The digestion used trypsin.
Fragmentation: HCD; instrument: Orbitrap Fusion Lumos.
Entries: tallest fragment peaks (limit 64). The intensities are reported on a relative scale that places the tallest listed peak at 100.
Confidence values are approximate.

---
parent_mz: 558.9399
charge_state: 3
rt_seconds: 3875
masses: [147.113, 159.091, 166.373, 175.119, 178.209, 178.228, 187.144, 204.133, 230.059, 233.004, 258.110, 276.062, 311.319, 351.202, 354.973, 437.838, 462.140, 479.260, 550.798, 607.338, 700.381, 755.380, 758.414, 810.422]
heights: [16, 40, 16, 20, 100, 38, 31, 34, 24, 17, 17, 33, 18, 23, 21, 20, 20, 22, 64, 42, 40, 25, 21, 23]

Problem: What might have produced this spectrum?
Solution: C[Carbamidomethyl]DWLDGK[GG]HVVFGK [high]

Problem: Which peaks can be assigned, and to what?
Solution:
- y1, 147.113
- imm(W), 159.091
- y2, 204.133
- b2, 276.062
- y3, 351.202
- b3, 462.140
- y9^2, 550.798
- y10^2, 607.338
- y11^2, 700.381

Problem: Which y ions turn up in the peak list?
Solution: y1, y2, y3, y9, y10 and y11.

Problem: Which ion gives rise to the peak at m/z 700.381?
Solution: At m/z 700.381: y11^2, corresponding to the last 11 residues (WLDGKHVVFGK), charge 2+.

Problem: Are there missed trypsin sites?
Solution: No site was missed.